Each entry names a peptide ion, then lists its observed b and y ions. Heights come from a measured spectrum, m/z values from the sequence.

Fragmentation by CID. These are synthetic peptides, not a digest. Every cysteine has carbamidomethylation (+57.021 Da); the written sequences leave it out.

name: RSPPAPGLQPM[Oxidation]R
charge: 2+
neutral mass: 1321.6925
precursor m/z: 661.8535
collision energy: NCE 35
mz:244.1404 | intensity:39 | annotation:b2;
mz:322.1544 | intensity:1 | annotation:y2;
mz:332.1823 | intensity:2 | annotation:b7^2;
mz:341.1932 | intensity:1 | annotation:b3;
mz:359.1892 | intensity:7 | annotation:y6^2;
mz:419.2071 | intensity:7 | annotation:y3;
mz:443.2342 | intensity:2 | annotation:y8^2;
mz:491.7606 | intensity:3 | annotation:y9^2;
mz:501.2800 | intensity:5 | annotation:b10^2;
mz:509.2831 | intensity:39 | annotation:b5;
mz:540.2869 | intensity:35 | annotation:y10^2;
mz:547.2657 | intensity:18 | annotation:y4;
mz:606.3358 | intensity:8 | annotation:b6;
mz:717.3712 | intensity:1 | annotation:y6;
mz:776.4413 | intensity:100 | annotation:b8;
mz:814.4240 | intensity:14 | annotation:y7;
mz:885.4611 | intensity:4 | annotation:y8;
mz:904.4999 | intensity:74 | annotation:b9;
mz:982.5139 | intensity:7 | annotation:y9;
mz:1001.5527 | intensity:1 | annotation:b10;
mz:1079.5667 | intensity:65 | annotation:y10;
mz:1148.5881 | intensity:21 | annotation:b11;
mz:1166.5986 | intensity:47 | annotation:y11

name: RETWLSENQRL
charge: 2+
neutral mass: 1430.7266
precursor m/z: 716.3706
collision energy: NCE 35
mz:286.1510 | intensity:6 | annotation:b2;
mz:288.2030 | intensity:2 | annotation:y2;
mz:330.1772 | intensity:1 | annotation:y5^2;
mz:387.1987 | intensity:4 | annotation:b3;
mz:387.2007 | intensity:4 | annotation:b6^2;
mz:416.2616 | intensity:4 | annotation:y3;
mz:430.2352 | intensity:1 | annotation:y7^2;
mz:508.7434 | intensity:2 | annotation:b8^2;
mz:523.2749 | intensity:1 | annotation:y8^2;
mz:530.3045 | intensity:43 | annotation:y4;
mz:572.7727 | intensity:2 | annotation:b9^2;
mz:573.2780 | intensity:14 | annotation:b4;
mz:573.7988 | intensity:2 | annotation:y9^2;
mz:638.3200 | intensity:2 | annotation:y10^2;
mz:650.8233 | intensity:100 | annotation:b10^2;
mz:659.3471 | intensity:7 | annotation:y5;
mz:686.3621 | intensity:46 | annotation:b5;
mz:746.3792 | intensity:16 | annotation:y6;
mz:773.3940 | intensity:16 | annotation:b6;
mz:859.4632 | intensity:10 | annotation:y7;
mz:902.4366 | intensity:48 | annotation:b7;
mz:1016.4796 | intensity:11 | annotation:b8;
mz:1045.5425 | intensity:10 | annotation:y8;
mz:1144.5382 | intensity:10 | annotation:b9;
mz:1146.5902 | intensity:17 | annotation:y9;
mz:1275.6328 | intensity:13 | annotation:y10

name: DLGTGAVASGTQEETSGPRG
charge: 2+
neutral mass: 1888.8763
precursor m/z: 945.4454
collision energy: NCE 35
mz:286.1397 | intensity:1 | annotation:b3;
mz:329.1932 | intensity:4 | annotation:y3;
mz:386.2146 | intensity:15 | annotation:y4;
mz:387.1874 | intensity:3 | annotation:b4;
mz:444.2089 | intensity:2 | annotation:b5;
mz:473.2467 | intensity:15 | annotation:y5;
mz:515.2460 | intensity:9 | annotation:b6;
mz:531.2465 | intensity:1 | annotation:y10^2;
mz:574.2944 | intensity:24 | annotation:y6;
mz:603.2733 | intensity:1 | annotation:y12^2;
mz:614.3144 | intensity:25 | annotation:b7;
mz:638.7918 | intensity:1 | annotation:y13^2;
mz:685.3515 | intensity:20 | annotation:b8;
mz:688.3260 | intensity:1 | annotation:y14^2;
mz:703.3369 | intensity:19 | annotation:y7;
mz:723.8446 | intensity:2 | annotation:y15^2;
mz:752.3553 | intensity:3 | annotation:y16^2;
mz:772.3835 | intensity:17 | annotation:b9;
mz:802.8792 | intensity:8 | annotation:y17^2;
mz:829.4050 | intensity:4 | annotation:b10;
mz:831.3899 | intensity:32 | annotation:y18^2;
mz:832.3795 | intensity:23 | annotation:y8;
mz:887.9319 | intensity:10 | annotation:y19^2;
mz:907.9294 | intensity:14 | annotation:b19^2;
mz:930.4527 | intensity:6 | annotation:b11;
mz:960.4381 | intensity:15 | annotation:y9;
mz:1058.5112 | intensity:7 | annotation:b12;
mz:1061.4858 | intensity:17 | annotation:y10;
mz:1118.5072 | intensity:62 | annotation:y11;
mz:1187.5538 | intensity:17 | annotation:b13;
mz:1205.5393 | intensity:85 | annotation:y12;
mz:1276.5764 | intensity:100 | annotation:y13;
mz:1316.5964 | intensity:11 | annotation:b14;
mz:1375.6448 | intensity:26 | annotation:y14;
mz:1417.6442 | intensity:7 | annotation:b15;
mz:1446.6819 | intensity:6 | annotation:y15;
mz:1503.7034 | intensity:7 | annotation:y16;
mz:1504.6761 | intensity:9 | annotation:b16;
mz:1561.6976 | intensity:3 | annotation:b17;
mz:1604.7511 | intensity:1 | annotation:y17;
mz:1661.7726 | intensity:1 | annotation:y18

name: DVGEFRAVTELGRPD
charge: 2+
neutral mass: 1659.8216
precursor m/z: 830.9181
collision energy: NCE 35
mz:231.0975 | intensity:1 | annotation:y2;
mz:272.1241 | intensity:1 | annotation:b3;
mz:387.1987 | intensity:1 | annotation:y3;
mz:388.1903 | intensity:1 | annotation:b7^2;
mz:401.1667 | intensity:1 | annotation:b4;
mz:437.7245 | intensity:1 | annotation:b8^2;
mz:444.2201 | intensity:1 | annotation:y4;
mz:479.2536 | intensity:1 | annotation:y9^2;
mz:488.2484 | intensity:1 | annotation:b9^2;
mz:548.2351 | intensity:1 | annotation:b5;
mz:552.7697 | intensity:1 | annotation:b10^2;
mz:557.3042 | intensity:9 | annotation:y5;
mz:609.3117 | intensity:1 | annotation:b11^2;
mz:630.8384 | intensity:24 | annotation:y11^2;
mz:637.8224 | intensity:1 | annotation:b12^2;
mz:686.3468 | intensity:2 | annotation:y6;
mz:695.3597 | intensity:1 | annotation:y12^2;
mz:704.3362 | intensity:2 | annotation:b6;
mz:715.8730 | intensity:24 | annotation:b13^2;
mz:723.8704 | intensity:2 | annotation:y13^2;
mz:764.3994 | intensity:10 | annotation:b14^2;
mz:773.4046 | intensity:100 | annotation:y14^2;
mz:775.3734 | intensity:2 | annotation:b7;
mz:787.3945 | intensity:5 | annotation:y7;
mz:874.4418 | intensity:2 | annotation:b8;
mz:886.4629 | intensity:3 | annotation:y8;
mz:957.5000 | intensity:6 | annotation:y9;
mz:975.4894 | intensity:1 | annotation:b9;
mz:1104.5320 | intensity:8 | annotation:b10;
mz:1113.6011 | intensity:1 | annotation:y10;
mz:1217.6161 | intensity:2 | annotation:b11;
mz:1260.6696 | intensity:1 | annotation:y11;
mz:1274.6376 | intensity:2 | annotation:b12;
mz:1389.7122 | intensity:1 | annotation:y12;
mz:1430.7386 | intensity:1 | annotation:b13;
mz:1446.7335 | intensity:1 | annotation:y13;
mz:1545.8020 | intensity:1 | annotation:y14

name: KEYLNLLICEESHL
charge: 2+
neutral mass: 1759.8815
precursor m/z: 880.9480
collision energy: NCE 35
mz:258.1448 | intensity:2 | annotation:b2;
mz:269.1608 | intensity:5 | annotation:y2;
mz:356.1928 | intensity:10 | annotation:y3;
mz:421.2082 | intensity:5 | annotation:b3;
mz:444.2000 | intensity:1 | annotation:y7^2;
mz:485.2354 | intensity:7 | annotation:y4;
mz:494.2973 | intensity:1 | annotation:b8^2;
mz:534.2922 | intensity:13 | annotation:b4;
mz:557.2841 | intensity:1 | annotation:y9^2;
mz:574.3126 | intensity:1 | annotation:b9^2;
mz:614.2780 | intensity:12 | annotation:y5;
mz:614.3055 | intensity:12 | annotation:y10^2;
mz:638.8339 | intensity:2 | annotation:b10^2;
mz:648.3351 | intensity:6 | annotation:b5;
mz:670.8476 | intensity:2 | annotation:y11^2;
mz:703.3552 | intensity:1 | annotation:b11^2;
mz:752.3792 | intensity:2 | annotation:y12^2;
mz:761.4192 | intensity:29 | annotation:b6;
mz:774.3087 | intensity:100 | annotation:y6;
mz:815.4007 | intensity:65 | annotation:b13^2;
mz:816.9005 | intensity:11 | annotation:y13^2;
mz:874.5033 | intensity:2 | annotation:b7;
mz:887.3928 | intensity:28 | annotation:y7;
mz:987.5873 | intensity:71 | annotation:b8;
mz:1000.4768 | intensity:74 | annotation:y8;
mz:1113.5609 | intensity:32 | annotation:y9;
mz:1147.6180 | intensity:12 | annotation:b9;
mz:1227.6038 | intensity:45 | annotation:y10;
mz:1276.6606 | intensity:11 | annotation:b10;
mz:1340.6879 | intensity:16 | annotation:y11;
mz:1405.7031 | intensity:19 | annotation:b11;
mz:1492.7352 | intensity:22 | annotation:b12;
mz:1503.7512 | intensity:22 | annotation:y12;
mz:1629.7941 | intensity:1 | annotation:b13;
mz:1632.7938 | intensity:13 | annotation:y13

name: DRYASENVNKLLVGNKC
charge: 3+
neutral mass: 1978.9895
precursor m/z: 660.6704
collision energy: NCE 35
mz:211.0968 | intensity:1 | annotation:y3^2;
mz:218.1030 | intensity:1 | annotation:b3^2;
mz:239.6076 | intensity:1 | annotation:y4^2;
mz:253.6215 | intensity:1 | annotation:b4^2;
mz:272.1353 | intensity:3 | annotation:b2;
mz:289.1418 | intensity:1 | annotation:y5^2;
mz:297.1375 | intensity:1 | annotation:b5^2;
mz:307.1435 | intensity:7 | annotation:y2;
mz:361.6588 | intensity:1 | annotation:b6^2;
mz:402.2258 | intensity:1 | annotation:y7^2;
mz:421.1864 | intensity:4 | annotation:y3;
mz:435.1987 | intensity:2 | annotation:b3;
mz:466.2733 | intensity:4 | annotation:y8^2;
mz:468.2145 | intensity:5 | annotation:b8^2;
mz:478.2079 | intensity:35 | annotation:y4;
mz:506.2358 | intensity:13 | annotation:b4;
mz:523.2948 | intensity:5 | annotation:y9^2;
mz:525.2360 | intensity:1 | annotation:b9^2;
mz:572.8290 | intensity:6 | annotation:y10^2;
mz:577.2762 | intensity:42 | annotation:y5;
mz:589.2834 | intensity:6 | annotation:b10^2;
mz:593.2678 | intensity:8 | annotation:b5;
mz:629.8505 | intensity:16 | annotation:y11^2;
mz:645.8255 | intensity:20 | annotation:b11^2;
mz:690.3604 | intensity:48 | annotation:y6;
mz:694.3718 | intensity:10 | annotation:y12^2;
mz:702.3675 | intensity:35 | annotation:b12^2;
mz:722.3104 | intensity:26 | annotation:b6;
mz:737.8878 | intensity:13 | annotation:y13^2;
mz:751.9017 | intensity:15 | annotation:b13^2;
mz:773.4063 | intensity:3 | annotation:y14^2;
mz:780.4125 | intensity:6 | annotation:b14^2;
mz:803.4444 | intensity:40 | annotation:y7;
mz:836.3533 | intensity:30 | annotation:b7;
mz:837.4339 | intensity:33 | annotation:b15^2;
mz:854.9380 | intensity:4 | annotation:y15^2;
mz:901.4814 | intensity:100 | annotation:b16^2;
mz:931.5394 | intensity:9 | annotation:y8;
mz:935.4218 | intensity:41 | annotation:b8;
mz:1045.5823 | intensity:8 | annotation:y9;
mz:1049.4647 | intensity:28 | annotation:b9;
mz:1144.6506 | intensity:1 | annotation:y10;
mz:1177.5596 | intensity:10 | annotation:b10;
mz:1258.6936 | intensity:1 | annotation:y11;
mz:1290.6437 | intensity:2 | annotation:b11;
mz:1387.7362 | intensity:1 | annotation:y12;
mz:1403.7278 | intensity:1 | annotation:b12;
mz:1474.7682 | intensity:1 | annotation:y13;
mz:1502.7961 | intensity:1 | annotation:b13;
mz:1545.8053 | intensity:1 | annotation:y14;
mz:1559.8176 | intensity:1 | annotation:b14;
mz:1673.8606 | intensity:1 | annotation:b15